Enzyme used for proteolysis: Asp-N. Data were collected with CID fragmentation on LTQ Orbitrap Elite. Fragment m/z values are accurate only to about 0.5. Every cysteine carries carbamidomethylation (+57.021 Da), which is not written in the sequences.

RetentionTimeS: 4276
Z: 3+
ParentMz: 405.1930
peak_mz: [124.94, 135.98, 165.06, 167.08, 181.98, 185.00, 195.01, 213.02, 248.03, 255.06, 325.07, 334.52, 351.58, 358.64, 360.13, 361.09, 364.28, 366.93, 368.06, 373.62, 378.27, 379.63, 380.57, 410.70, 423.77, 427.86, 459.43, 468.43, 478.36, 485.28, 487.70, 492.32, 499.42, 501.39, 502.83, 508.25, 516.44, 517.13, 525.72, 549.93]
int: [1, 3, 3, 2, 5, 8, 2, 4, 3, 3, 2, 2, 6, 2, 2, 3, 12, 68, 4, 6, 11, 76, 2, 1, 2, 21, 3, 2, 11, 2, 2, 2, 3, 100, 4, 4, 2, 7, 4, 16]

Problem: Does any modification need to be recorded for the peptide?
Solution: No, nothing to report.

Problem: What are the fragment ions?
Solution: y1 (181.98), y6^2+ (427.86), y7^2+ (501.39), y8^2+ (549.93), y8^3+ (366.93), b2 (213.02), b7^2+ (423.77), a2 (185.00), imm Y (135.98)

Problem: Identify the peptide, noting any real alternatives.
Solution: DPFSRKDWY [99%]

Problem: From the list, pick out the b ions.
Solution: b2 and b7.

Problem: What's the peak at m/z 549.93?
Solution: It is y8^2+ at m/z 549.93: the last 8 residues (PFSRKDWY), charge 2+.